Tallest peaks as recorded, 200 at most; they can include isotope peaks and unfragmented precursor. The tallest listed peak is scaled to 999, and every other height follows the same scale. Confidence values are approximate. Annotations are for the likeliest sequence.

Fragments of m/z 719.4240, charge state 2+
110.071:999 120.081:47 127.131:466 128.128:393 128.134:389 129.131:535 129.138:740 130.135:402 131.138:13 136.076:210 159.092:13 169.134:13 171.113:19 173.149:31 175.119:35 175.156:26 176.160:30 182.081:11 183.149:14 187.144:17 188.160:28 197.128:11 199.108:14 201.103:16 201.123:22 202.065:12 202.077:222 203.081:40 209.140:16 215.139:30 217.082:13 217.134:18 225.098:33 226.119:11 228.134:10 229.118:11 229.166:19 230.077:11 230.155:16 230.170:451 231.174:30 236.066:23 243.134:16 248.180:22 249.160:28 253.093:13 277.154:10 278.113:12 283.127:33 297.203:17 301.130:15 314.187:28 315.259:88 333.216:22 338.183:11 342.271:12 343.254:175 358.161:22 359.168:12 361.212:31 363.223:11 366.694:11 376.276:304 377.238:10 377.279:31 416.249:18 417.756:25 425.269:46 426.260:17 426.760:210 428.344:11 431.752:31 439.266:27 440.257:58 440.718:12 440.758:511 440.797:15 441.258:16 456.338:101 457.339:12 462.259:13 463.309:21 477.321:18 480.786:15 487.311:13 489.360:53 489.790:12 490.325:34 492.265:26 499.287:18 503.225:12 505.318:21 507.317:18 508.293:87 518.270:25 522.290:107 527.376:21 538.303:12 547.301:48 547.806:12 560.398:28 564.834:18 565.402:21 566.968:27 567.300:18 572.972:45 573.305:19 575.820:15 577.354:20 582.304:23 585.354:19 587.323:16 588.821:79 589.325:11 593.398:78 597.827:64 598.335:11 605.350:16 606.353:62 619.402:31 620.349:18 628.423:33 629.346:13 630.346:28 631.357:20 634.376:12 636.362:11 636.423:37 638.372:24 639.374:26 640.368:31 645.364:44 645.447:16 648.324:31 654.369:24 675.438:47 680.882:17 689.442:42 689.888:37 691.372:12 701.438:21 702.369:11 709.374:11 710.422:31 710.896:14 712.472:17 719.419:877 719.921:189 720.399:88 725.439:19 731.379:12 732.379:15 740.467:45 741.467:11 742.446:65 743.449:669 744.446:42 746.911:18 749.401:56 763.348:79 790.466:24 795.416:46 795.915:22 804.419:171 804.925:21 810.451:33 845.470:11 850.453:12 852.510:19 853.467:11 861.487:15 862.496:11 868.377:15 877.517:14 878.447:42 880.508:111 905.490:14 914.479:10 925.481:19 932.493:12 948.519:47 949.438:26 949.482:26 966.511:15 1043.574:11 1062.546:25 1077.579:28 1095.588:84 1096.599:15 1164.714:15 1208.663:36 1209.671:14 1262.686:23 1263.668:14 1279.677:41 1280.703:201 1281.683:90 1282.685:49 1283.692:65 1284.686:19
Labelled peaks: 376.28 -> y1, 489.36 -> y2, 560.40 -> y3, 689.44 -> y4, 861.49 -> y6, 948.52 -> y7, 1095.59 -> y8, 343.25 -> b1, 490.33 -> b2, 577.35 -> b3, 634.38 -> b4, 749.40 -> b5, 878.45 -> b6, 949.48 -> b7, 1077.58 -> y8-18, 315.26 -> a1, 850.45 -> a6, 710.42 -> precursor-18^2+, 719.42 -> precursor^2+, 120.08 -> imm(F), 230.17 -> whole tag, 127.13 -> reporter ion, 128.13 -> reporter ion, 128.13 -> reporter ion, 129.13 -> reporter ion, 129.14 -> reporter ion, 130.14 -> reporter ion, 131.14 -> reporter ion, 231.17 -> whole tag iso1, 377.28 -> y1 iso1, 719.92 -> precursor^2+ iso1, 862.50 -> y6 iso1, 1096.60 -> y8 iso1
Leading candidate: [TMT6plex]-LFSGDEALK[TMT6plex]
How sure: 0.80
Alternative assignments: none

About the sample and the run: In terms of species, the sample is from Chryseobacterium sp. P567. Sample conditions: strain: WX1; material: cells; time: 24 h; medium: doxycycline degradation medium. The digestion used trypsin. MS instrument: Orbitrap Exploris 480 | fragmentation: HCD.